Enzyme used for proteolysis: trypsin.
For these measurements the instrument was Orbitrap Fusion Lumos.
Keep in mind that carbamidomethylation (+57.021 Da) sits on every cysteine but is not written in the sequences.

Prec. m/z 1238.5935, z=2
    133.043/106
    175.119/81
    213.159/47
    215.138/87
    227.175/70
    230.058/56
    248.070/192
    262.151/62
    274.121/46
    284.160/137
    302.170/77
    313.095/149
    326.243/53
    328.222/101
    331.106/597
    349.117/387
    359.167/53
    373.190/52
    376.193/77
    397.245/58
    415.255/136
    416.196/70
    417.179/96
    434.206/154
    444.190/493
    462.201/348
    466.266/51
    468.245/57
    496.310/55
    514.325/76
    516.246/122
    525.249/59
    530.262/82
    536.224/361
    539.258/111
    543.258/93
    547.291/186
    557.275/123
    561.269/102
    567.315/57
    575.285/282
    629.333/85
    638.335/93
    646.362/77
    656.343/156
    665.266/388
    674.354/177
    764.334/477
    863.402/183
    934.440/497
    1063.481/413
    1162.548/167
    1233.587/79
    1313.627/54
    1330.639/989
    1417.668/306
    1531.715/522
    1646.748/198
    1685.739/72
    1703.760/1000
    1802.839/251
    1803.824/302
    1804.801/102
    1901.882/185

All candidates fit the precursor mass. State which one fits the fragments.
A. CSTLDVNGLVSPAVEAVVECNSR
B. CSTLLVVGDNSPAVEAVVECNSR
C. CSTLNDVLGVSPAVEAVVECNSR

The peptide is CSTLLVVGDNSPAVEAVVECNSR (B).

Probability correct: 0.99
Annotation: 1703.760 y16, 1330.639 y12, 331.106 b3-H2O, 1531.715 y14, 934.440 y8, 444.190 b4-H2O, 764.334 y6, 1063.481 y9, 665.266 y5, 349.117 b3, 536.224 y4, 462.201 b4, 1417.668 y13, 575.285 b5, 1802.839 y17, 1646.748 y15, 248.070 b2, 547.291 a5, 863.402 y7, 674.354 b6, 1162.548 y10, 656.343 b6-H2O, 434.206 a4, 284.160 internal STL-H2O, 415.255 internal STLL, 557.275 b5-H2O, 133.043 a1, 328.222 internal TLL, 215.138 internal TL, 175.119 y1, 1233.587 y11, 646.362 a6, 376.193 y3, 302.170 internal STL, 1685.739 y16-H2O, 227.175 internal LL, 262.151 y2, 468.245 internal PAVEA, 567.315 internal PAVEAV, 230.058 b2-H2O, 359.167 y3-NH3, 326.243 internal LLV, 213.159 internal LV